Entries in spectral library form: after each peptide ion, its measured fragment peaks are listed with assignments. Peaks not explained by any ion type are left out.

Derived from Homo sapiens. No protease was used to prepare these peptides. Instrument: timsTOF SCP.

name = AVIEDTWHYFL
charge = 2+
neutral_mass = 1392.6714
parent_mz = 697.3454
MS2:
[284.197, 2] (b3), [413.241, 2] (b4), [528.266, 5] (b5), [579.292, 2] (y4), [603.298, 5] (y9-18^2+),
[765.378, 5] (y5), [952.470, 7] (b8), [981.454, 17] (y7), [1092.499, 9] (y8-18), [1110.503, 7] (y8),
[1115.544, 3] (b9), [1223.594, 50] (y9), [1234.586, 20] (a10), [1262.593, 14] (b10), [1393.683, 100] (prec)
Certainty: 99%